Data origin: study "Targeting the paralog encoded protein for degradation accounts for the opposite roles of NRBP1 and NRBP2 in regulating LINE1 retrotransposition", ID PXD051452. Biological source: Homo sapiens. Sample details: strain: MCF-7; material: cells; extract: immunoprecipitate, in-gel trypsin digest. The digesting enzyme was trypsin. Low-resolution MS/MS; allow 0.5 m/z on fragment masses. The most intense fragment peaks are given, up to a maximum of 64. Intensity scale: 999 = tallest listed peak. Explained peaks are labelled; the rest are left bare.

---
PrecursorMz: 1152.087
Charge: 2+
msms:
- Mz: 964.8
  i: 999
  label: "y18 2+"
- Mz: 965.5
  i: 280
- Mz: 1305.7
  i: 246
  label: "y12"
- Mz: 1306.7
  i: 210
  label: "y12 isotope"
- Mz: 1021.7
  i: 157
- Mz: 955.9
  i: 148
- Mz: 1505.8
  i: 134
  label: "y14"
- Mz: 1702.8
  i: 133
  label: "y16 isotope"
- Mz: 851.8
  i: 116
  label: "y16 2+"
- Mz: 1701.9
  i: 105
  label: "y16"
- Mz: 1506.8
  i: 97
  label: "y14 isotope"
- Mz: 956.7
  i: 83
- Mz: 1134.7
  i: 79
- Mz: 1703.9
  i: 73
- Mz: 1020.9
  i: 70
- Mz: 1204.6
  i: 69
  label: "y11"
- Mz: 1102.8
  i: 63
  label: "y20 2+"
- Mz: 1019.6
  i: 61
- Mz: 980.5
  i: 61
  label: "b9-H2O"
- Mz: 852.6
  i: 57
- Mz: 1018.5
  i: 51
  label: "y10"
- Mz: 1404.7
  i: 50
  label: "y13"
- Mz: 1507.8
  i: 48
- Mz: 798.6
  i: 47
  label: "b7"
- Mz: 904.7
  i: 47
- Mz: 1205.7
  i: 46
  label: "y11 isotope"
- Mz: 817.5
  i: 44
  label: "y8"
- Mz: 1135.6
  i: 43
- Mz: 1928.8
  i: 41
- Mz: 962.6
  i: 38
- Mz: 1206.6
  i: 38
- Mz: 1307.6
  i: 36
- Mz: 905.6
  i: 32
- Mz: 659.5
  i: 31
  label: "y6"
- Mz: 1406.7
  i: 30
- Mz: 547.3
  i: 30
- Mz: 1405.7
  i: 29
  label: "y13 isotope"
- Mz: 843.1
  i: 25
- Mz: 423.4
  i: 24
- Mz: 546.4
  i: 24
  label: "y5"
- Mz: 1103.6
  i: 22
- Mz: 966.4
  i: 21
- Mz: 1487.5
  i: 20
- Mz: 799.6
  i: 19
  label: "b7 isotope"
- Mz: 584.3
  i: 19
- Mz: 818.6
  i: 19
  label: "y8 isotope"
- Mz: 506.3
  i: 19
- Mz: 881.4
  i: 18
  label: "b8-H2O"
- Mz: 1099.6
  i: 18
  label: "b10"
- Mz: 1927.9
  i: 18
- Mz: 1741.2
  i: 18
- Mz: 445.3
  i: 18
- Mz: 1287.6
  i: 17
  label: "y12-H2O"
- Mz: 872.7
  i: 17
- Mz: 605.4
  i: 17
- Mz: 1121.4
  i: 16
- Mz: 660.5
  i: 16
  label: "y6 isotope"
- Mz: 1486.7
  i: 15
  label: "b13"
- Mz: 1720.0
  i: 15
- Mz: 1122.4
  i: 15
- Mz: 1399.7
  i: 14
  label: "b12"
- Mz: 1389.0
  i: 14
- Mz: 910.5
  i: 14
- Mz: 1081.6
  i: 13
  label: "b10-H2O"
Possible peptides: {"(ac)-GYLPEPVTVTWNSGTLTNGVR": "85%"}
Mods: acetylation on the N-terminus
Chemical formula: C103H159N27O33
Theoretical neutral mass: 2302.1594 Da
Explained intensity: 61%
Cleavages seen: 12 of 20
Residues the ladder does not order: Y2-L3, P4-E5, P6-V7, G14-T15, T17-R21